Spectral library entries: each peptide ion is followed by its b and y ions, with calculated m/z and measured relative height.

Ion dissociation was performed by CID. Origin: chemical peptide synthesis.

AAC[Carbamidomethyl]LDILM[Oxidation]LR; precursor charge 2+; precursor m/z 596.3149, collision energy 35
175.119 [2.7] y1, 288.203 [19.8] y2, 303.112 [28.0] b3, 331.207 [0.1] y5^2+
416.196 [13.9] b4, 435.238 [52.2] y3, 525.278 [100.0] y8^2+, 531.223 [16.4] b5
548.323 [63.0] y4, 560.796 [5.4] y9^2+, 644.307 [37.3] b6, 661.407 [23.5] y5
757.391 [38.0] b7, 776.433 [72.0] y6, 889.518 [45.3] y7, 904.427 [22.5] b8
1017.511 [17.4] b9, 1049.548 [4.7] y8

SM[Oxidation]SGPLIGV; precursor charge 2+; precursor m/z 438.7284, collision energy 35
175.108 [10.6] y2, 235.075 [1.8] b2, 288.192 [5.8] y3, 322.107 [100.0] b3
379.128 [10.4] b4, 498.329 [1.2] y5, 555.350 [0.5] y6, 589.265 [5.3] b6
642.382 [0.7] y7, 702.349 [20.6] b7, 759.371 [9.3] b8, 789.417 [0.1] y8

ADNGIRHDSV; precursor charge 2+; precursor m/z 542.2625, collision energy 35
187.071 [2.3] b2, 205.118 [2.7] y2, 301.114 [3.3] b3, 314.164 [0.3] b6^2+
320.145 [1.2] y3, 358.136 [2.8] b4, 382.694 [2.4] b7^2+, 392.209 [2.2] y7^2+
440.207 [23.9] b8^2+, 449.230 [100.0] y8^2+, 457.204 [4.5] y4, 471.220 [2.3] b5
483.723 [46.5] b9^2+, 506.744 [23.7] y9^2+, 613.305 [11.6] y5, 627.321 [5.9] b6
726.389 [3.7] y6, 764.380 [6.2] b7, 783.411 [13.5] y7, 879.407 [6.6] b8
897.454 [5.3] y8, 966.439 [0.4] b9, 1012.481 [0.2] y9

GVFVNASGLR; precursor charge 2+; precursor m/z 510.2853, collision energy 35
157.097 [1.5] b2, 175.119 [5.3] y1, 252.150 [0.5] y5^2+, 288.203 [3.9] y2
304.166 [15.5] b3, 309.172 [0.2] y6^2+, 345.224 [15.9] y3, 358.706 [1.3] y7^2+
403.234 [17.1] b4, 432.240 [100.0] y8^2+, 432.257 [100.0] y4, 503.294 [14.2] y5
517.277 [2.8] b5, 588.314 [9.6] b6, 617.337 [47.4] y6, 675.346 [6.8] b7
716.405 [22.0] y7, 732.367 [1.9] b8, 845.452 [7.1] b9, 863.473 [18.5] y8
962.542 [0.1] y9

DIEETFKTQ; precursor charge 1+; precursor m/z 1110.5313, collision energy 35
358.161 [2.2] b3, 376.219 [8.6] y3, 487.203 [4.3] b4, 523.287 [9.2] y4
588.251 [18.2] b5, 624.335 [8.6] y5, 735.320 [22.1] b6, 753.378 [8.4] y6
863.415 [6.5] b7, 882.420 [6.4] y7, 964.462 [100.0] b8, 995.504 [17.7] y8

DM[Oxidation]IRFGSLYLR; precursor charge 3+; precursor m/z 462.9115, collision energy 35
175.119 [1.2] y1, 226.137 [3.0] y3^2+, 263.070 [12.3] b2, 266.631 [2.9] b4^2+
282.679 [4.4] y4^2+, 288.203 [9.1] y2, 326.195 [3.5] y5^2+, 340.165 [0.9] b5^2+
354.706 [0.7] y6^2+, 368.676 [3.6] b6^2+, 376.154 [2.6] b3, 412.192 [8.0] b7^2+
428.240 [2.6] y7^2+, 451.266 [63.5] y3, 468.734 [1.0] b8^2+, 506.290 [25.1] y8^2+
532.255 [3.2] b4, 550.266 [2.4] b9^2+, 562.832 [100.0] y9^2+, 564.350 [10.2] y4
606.808 [0.9] b10^2+, 636.350 [1.0] y10^2+, 651.382 [5.3] y5, 679.323 [1.2] b5
708.404 [2.4] y6, 736.345 [2.5] b6, 823.377 [5.1] b7, 855.472 [1.5] y7
936.461 [2.2] b8, 1099.524 [0.1] b9

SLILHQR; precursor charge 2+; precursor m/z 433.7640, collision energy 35
175.119 [8.2] y1, 201.123 [35.0] b2, 277.164 [10.9] y4^2+, 282.679 [0.2] b5^2+
303.178 [26.6] y2, 314.207 [37.0] b3, 333.706 [90.4] y5^2+, 390.248 [10.5] y6^2+
427.292 [6.0] b4, 440.236 [64.6] y3, 553.320 [100.0] y4, 564.350 [15.4] b5
666.405 [59.9] y5, 692.409 [5.4] b6, 779.489 [0.2] y6

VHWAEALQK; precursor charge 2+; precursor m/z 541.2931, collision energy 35
230.150 [0.1] y4^2+, 237.135 [34.0] b2, 275.171 [0.7] y2, 312.150 [0.1] b5^2+
330.190 [0.1] y6^2+, 347.669 [0.1] b6^2+, 388.255 [1.3] y3, 404.211 [0.6] b7^2+
423.214 [15.3] b3, 423.229 [15.3] y7^2+, 459.293 [4.9] y4, 468.240 [0.2] b8^2+
491.759 [35.7] y8^2+, 494.251 [2.3] b4, 588.335 [4.5] y5, 623.294 [3.5] b5
659.372 [20.1] y6, 694.331 [2.6] b6, 807.415 [3.1] b7, 845.452 [100.0] y7
935.473 [3.8] b8, 982.510 [0.1] y8

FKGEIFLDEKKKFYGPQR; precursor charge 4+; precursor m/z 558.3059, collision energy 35
175.119 [1.6] y1, 200.619 [1.8] y3^2+, 229.130 [2.3] y4^2+, 276.171 [24.9] b2
288.163 [0.2] b5^2+, 299.164 [0.4] y7^3+, 303.178 [1.2] y2, 310.661 [3.2] y5^2+
333.192 [1.1] b3, 341.863 [0.2] y8^3+, 361.697 [1.2] b6^2+, 384.561 [18.2] y9^3+
400.230 [12.0] y3, 418.239 [1.7] b7^2+, 427.575 [45.2] y10^3+, 445.915 [1.0] b11^3+
448.243 [13.8] y7^2+, 457.252 [37.0] y4, 462.235 [4.6] b4, 465.917 [12.8] y11^3+
475.753 [1.0] b8^2+, 503.612 [22.0] y12^3+, 512.290 [23.9] y8^2+, 540.274 [3.5] b9^2+
552.635 [1.5] y13^3+, 575.319 [9.6] b5, 576.338 [15.9] y9^2+, 590.330 [23.8] y14^3+
591.991 [17.6] b14^3+, 604.322 [1.3] b10^2+, 620.315 [24.4] y5, 633.344 [16.3] y15^3+
640.859 [37.9] y10^2+, 643.349 [2.7] b16^3+, 652.351 [4.6] y16^3+, 668.369 [23.8] b11^2+
686.035 [5.3] b17^3+, 698.373 [100.0] y11^2+, 722.387 [18.2] b6, 732.417 [9.9] b12^2+
754.915 [68.4] y12^2+, 767.383 [28.1] y6, 805.951 [2.3] b13^2+, 828.449 [58.3] y13^2+
835.471 [3.6] b7, 884.991 [19.5] y14^2+, 887.482 [2.8] b14^2+, 895.478 [7.5] y7
949.512 [0.4] y15^2+, 950.498 [17.6] b8, 964.519 [0.3] b16^2+, 978.023 [3.1] y16^2+
1023.573 [2.2] y8, 1079.541 [3.3] b9, 1151.668 [0.2] y9, 1207.636 [0.6] b10
1335.731 [0.2] b11, 1395.738 [0.1] y11

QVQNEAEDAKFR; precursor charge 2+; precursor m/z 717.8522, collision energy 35
228.134 [5.7] b2, 322.187 [39.4] y2, 356.193 [7.2] b3, 383.198 [1.8] y6^2+
418.717 [2.3] y7^2+, 450.282 [21.6] y3, 470.236 [3.2] b4, 483.238 [3.4] y8^2+
521.319 [97.3] y4, 540.259 [14.0] y9^2+, 557.262 [1.9] b10^2+, 599.278 [8.5] b5
604.289 [61.7] y10^2+, 630.796 [2.3] b11^2+, 636.346 [52.2] y5, 653.823 [39.3] y11^2+
670.315 [7.6] b6, 765.389 [47.8] y6, 799.358 [6.4] b7, 836.426 [100.0] y7
914.385 [20.9] b8, 965.469 [33.9] y8, 985.422 [6.0] b9, 1079.512 [60.4] y9
1113.517 [5.5] b10, 1207.570 [47.4] y10, 1260.585 [7.4] b11, 1306.639 [1.3] y11

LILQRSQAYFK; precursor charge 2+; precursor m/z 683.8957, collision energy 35
227.175 [6.2] b2, 294.181 [26.4] y2, 340.259 [1.4] b3, 356.229 [0.8] b6^2+
372.190 [1.4] y6^2+, 420.259 [0.4] b7^2+, 450.240 [1.2] y7^2+, 455.777 [4.1] b8^2+
457.245 [18.9] y3, 468.318 [1.6] b4, 514.270 [6.6] y8^2+, 528.282 [18.7] y4
537.309 [6.9] b9^2+, 570.812 [52.3] y9^2+, 610.843 [2.4] b10^2+, 624.419 [13.2] b5
627.354 [16.1] y10^2+, 656.340 [9.0] y5, 711.451 [3.7] b6, 743.372 [10.1] y6
839.510 [24.0] b7, 899.473 [10.9] y7, 910.547 [47.2] b8, 1027.532 [11.3] y8
1073.610 [100.0] b9, 1140.616 [27.0] y9, 1220.679 [48.5] b10, 1253.700 [0.1] y10

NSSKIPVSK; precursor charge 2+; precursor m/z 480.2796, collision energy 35
147.113 [5.7] y1, 202.082 [27.2] b2, 209.108 [0.2] b4^2+, 234.145 [25.5] y2
272.179 [2.2] y5^2+, 289.114 [4.7] b3, 314.177 [1.6] b6^2+, 333.213 [4.2] y3
336.226 [3.7] y6^2+, 363.711 [0.9] b7^2+, 379.742 [25.8] y7^2+, 407.227 [1.6] b8^2+
417.209 [12.4] b4, 423.258 [59.9] y8^2+, 430.266 [100.0] y4, 530.293 [36.7] b5
543.350 [59.6] y5, 627.346 [1.8] b6, 671.445 [36.0] y6, 726.414 [29.6] b7
758.477 [65.8] y7, 813.446 [15.5] b8, 845.509 [3.8] y8